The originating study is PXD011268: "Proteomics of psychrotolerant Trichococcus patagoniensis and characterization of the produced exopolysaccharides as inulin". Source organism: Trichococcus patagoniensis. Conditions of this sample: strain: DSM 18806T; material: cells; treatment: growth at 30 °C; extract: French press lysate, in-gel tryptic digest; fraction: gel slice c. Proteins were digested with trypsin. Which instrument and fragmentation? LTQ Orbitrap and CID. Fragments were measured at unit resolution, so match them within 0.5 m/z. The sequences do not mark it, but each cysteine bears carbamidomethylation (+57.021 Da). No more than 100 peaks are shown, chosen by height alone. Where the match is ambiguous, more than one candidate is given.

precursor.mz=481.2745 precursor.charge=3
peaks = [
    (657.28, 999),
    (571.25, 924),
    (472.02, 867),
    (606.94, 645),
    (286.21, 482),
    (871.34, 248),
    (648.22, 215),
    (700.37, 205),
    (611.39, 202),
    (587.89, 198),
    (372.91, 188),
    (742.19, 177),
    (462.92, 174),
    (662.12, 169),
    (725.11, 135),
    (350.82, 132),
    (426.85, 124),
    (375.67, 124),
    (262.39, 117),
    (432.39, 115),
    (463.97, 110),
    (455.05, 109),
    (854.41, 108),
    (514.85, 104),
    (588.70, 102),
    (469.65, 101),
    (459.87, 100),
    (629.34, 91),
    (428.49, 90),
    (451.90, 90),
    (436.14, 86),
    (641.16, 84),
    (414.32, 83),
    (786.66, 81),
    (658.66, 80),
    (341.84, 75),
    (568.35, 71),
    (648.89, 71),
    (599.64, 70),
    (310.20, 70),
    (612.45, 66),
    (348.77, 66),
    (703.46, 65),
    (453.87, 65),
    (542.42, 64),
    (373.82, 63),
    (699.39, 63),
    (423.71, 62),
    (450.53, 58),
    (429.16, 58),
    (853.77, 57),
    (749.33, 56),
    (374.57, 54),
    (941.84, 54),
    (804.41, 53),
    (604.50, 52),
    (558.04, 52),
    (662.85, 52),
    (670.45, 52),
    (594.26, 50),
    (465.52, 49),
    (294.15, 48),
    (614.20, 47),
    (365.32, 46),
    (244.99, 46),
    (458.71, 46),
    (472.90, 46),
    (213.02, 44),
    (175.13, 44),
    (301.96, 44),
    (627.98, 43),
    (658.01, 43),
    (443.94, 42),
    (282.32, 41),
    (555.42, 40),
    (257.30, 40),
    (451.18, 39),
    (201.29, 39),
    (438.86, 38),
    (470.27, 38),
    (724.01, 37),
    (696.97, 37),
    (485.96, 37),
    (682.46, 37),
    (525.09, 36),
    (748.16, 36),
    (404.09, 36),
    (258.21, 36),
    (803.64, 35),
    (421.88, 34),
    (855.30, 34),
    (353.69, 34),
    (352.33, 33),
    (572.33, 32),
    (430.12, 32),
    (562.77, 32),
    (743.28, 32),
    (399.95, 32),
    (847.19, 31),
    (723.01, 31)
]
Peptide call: KTAIQSLEPGNKR (prob. 98%)
Modifications: none
Calculated mass: 1440.8049 Da
Precursor mass error: -2.2 ppm
Matched intensity: 39%
Protein: Galactose mutarotase-like enzyme (C8U37_10823, A0A2T5IKV4)
Position in protein: 269-281
Protein's organism: Trichococcus patagoniensis
Neutral mass: 1440.802 Da
Residues the ladder does not order: A3-I4, Q5-S6, P9-K12
Peak annotations: 657.28 [y12^2+] | 571.25 [y5] | 606.94 [y11^2+] | 286.21 [y5^2+] | 871.34 [b8] | 700.37 [y6] | 742.19 [b7] | 350.82 [y6^2+] | 514.85 [y9^2+] | 629.34 [b6] | 436.14 [b8^2+] | 414.32 [b4] | 175.13 [y1] | 572.33 [y5 13C] | 743.28 [b7 13C]